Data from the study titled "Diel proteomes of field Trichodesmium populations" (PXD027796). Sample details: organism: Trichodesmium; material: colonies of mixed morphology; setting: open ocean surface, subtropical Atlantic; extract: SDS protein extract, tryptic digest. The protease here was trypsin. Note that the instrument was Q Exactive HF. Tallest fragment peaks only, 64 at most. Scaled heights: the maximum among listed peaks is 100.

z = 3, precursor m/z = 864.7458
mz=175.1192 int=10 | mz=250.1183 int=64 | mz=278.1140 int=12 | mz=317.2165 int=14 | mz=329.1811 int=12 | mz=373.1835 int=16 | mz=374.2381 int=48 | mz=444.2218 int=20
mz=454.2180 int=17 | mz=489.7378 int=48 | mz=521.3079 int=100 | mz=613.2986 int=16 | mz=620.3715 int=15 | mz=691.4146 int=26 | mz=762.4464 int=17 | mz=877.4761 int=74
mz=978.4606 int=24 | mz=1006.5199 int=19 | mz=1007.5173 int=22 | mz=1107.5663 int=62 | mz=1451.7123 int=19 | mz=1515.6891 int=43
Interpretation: NYKEPFQAVSSSM[+15.9949]TEDAAVFGGLK
Confidence: 0.99
Mods: oxidation on M13
Molecular formula: C114H174N28O39S
Theoretical neutral mass: 2591.2214 Da
Share of listed intensity explained: 92%
Backbone bonds with an ion: 13 of 23
Stretches of unproven order: N1-Y2, K3-Q7, S10-M13, G22-K24
Fragment assignments:
317.2165,y3
374.2381,y4
521.3079,y5
620.3715,y6
691.4146,y7
762.4464,y8
877.4761,y9
1006.5199,y10
1107.5663,y11
1515.6891,y15
278.1140,b2
454.2180,b7^2
978.4606,b8
489.7378,b8^2
250.1183,a2
373.1835,internal PFQ
444.2218,internal PFQA
1007.5173,y10+i